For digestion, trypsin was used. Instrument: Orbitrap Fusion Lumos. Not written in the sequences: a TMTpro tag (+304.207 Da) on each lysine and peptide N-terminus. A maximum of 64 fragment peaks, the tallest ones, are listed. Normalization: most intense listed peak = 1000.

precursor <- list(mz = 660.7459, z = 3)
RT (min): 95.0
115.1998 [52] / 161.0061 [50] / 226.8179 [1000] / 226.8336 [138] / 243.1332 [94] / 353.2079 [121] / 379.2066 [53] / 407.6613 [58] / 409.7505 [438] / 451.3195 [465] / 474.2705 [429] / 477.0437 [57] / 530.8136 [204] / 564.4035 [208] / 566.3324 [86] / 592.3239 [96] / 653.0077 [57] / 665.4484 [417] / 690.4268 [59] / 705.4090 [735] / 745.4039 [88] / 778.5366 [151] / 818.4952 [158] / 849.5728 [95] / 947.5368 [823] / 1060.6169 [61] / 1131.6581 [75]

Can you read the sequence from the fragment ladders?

A neutral mass of 1979.216 Da follows from the precursor at m/z 660.7459 with charge 3+.

y series, reading in from the C-terminus, initial value water plus a proton (19.018):
y1 451.3195: +432.3017 = K(+304.21)
y2 564.4035: +113.0840 = L/I
y3 665.4484: +101.0449 = T
y4 778.5366: +113.0882 = L/I
y5 849.5728: +71.0362 = A
Spacing between the final y ion and MH+: 1130.65 = an open gap

b series read N-terminus first; origin at a proton (1.007):
b ion 592.3239: +591.3166 = a gap, perhaps T + W, after taking off the terminal +304.21
b ion 705.4090: +113.0851 = L/I
b ion 818.4952: +113.0862 = L/I
b ion 947.5368: +129.0416 = E
b ion 1060.6169: +113.0801 = L/I
b ion 1131.6581: +71.0412 = A

Reading, N- to C-terminus: (591.3166 Da)LLELAALTLK (unresolved stretches are given as masses). Read L as L or I.

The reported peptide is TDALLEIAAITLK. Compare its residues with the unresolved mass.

591.3166 = (+304.21)-TDA (calculated 591.319)
The whole peptide comes to 1979.216 Da, against 1979.216 measured.

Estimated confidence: 99%
Ion assignments:
mz,ion
451.3195,y(1)
564.4035,y(2)
665.4484,y(3)
778.5366,y(4)
849.5728,y(5)
592.3239,b(3)
705.4090,b(4)
818.4952,b(5)
947.5368,b(6)
1060.6169,b(7)
1131.6581,b(8)
243.1332,internal LE